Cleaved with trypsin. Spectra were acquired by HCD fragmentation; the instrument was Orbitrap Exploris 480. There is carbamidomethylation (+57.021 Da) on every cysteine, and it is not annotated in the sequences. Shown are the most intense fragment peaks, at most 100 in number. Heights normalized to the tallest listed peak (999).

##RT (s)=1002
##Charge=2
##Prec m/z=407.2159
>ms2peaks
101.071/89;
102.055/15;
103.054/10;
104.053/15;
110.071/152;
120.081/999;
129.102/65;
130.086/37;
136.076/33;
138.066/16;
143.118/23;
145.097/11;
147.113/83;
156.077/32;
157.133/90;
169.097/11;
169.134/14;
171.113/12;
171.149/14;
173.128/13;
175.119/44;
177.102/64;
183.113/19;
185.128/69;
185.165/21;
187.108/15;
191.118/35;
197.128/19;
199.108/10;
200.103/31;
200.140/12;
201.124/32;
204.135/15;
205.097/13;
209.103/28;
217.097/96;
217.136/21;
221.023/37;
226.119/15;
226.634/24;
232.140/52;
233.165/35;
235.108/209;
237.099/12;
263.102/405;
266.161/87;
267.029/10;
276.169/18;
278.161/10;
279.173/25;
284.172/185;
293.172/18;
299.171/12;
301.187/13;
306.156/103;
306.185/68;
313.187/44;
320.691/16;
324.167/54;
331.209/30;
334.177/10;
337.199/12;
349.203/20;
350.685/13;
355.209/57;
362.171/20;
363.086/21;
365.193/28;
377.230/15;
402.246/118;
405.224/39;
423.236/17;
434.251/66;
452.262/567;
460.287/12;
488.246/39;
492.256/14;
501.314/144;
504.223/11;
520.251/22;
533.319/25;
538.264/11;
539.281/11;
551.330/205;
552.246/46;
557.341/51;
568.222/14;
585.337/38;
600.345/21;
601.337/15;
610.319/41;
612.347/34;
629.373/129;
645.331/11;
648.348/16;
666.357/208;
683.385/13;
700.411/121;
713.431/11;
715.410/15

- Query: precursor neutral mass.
  It comes to 812.417 Da, via (m/z − 1.00728) × 2.

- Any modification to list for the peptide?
  No.

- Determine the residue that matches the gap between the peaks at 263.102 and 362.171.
  The difference is 99.069, which corresponds to valine (V), residue mass 99.068.

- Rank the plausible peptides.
  FDVPAHK (very strong)

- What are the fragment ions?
  110.071 [imm H]; 120.081 [imm F]; 129.102 [y1-H2O]; 130.086 [y1-NH3]; 147.113 [y1]; 169.097 [internal PA]; 169.134 [internal VP-CO]; 197.128 [internal VP]; 209.103 [internal AH]; 226.634 [y4 2+]; 235.108 [a2]; 263.102 [b2]; 266.161 [y2-H2O]; 276.169 [y5 2+]; 284.172 [y2]; 306.156 [internal PAH]; 334.177 [a3]; 337.199 [y3-H2O]; 355.209 [y3]; 362.171 [b3]; 405.224 [internal VPAH]; 434.251 [y4-H2O]; 452.262 [y4]; 551.330 [y5]; 648.348 [y6-H2O]; 666.357 [y6]

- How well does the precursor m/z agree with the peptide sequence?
  Since the calculated m/z is 407.2163, the error works out to -1.0 ppm.

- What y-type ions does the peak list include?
  y1, y2, y3, y4, y5 and y6.

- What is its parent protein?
  N-acetylneuraminate synthase (C0Q92_20750, D6B393, Streptomyces albidoflavus), residues 129 to 135 (shared; other genes: 2).